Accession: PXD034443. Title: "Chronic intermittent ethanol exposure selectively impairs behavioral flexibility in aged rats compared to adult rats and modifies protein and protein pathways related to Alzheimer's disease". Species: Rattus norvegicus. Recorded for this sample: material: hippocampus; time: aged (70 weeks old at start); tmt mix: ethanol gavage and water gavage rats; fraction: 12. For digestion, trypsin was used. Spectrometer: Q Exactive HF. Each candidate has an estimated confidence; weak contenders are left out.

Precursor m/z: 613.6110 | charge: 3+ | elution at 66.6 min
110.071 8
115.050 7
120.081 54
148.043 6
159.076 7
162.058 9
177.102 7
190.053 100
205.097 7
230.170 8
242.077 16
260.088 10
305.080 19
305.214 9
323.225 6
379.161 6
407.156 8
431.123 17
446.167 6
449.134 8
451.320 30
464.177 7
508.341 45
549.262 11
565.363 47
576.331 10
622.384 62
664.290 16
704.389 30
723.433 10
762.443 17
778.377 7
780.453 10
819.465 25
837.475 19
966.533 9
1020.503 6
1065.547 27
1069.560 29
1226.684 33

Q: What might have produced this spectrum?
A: [+42.0106]-M[+15.9949]DSGFGSDFGGTGGGK[+304.2071] - secure

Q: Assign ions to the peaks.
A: 115.050: internal GG | 120.081: immonium F | 159.076: internal GT | 162.058: a(1) | 177.102: internal GF-CO | 190.053: b(1) | 205.097: internal GF | 242.077: internal DSG-H2O | 260.088: internal DSG | 305.080: b(2) | 305.214: whole tag | 407.156: internal DSGF | 431.123: b(4)-H2O | 449.134: b(4) | 451.320: y(1) | 508.341: y(2) | 565.363: y(3) | 622.384: y(4) | 723.433: y(5) | 762.443: y(6)-H2O | 780.453: y(6) | 819.465: y(7)-H2O | 837.475: y(7) | 966.533: y(8)-H2O

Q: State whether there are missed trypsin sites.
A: No site was missed.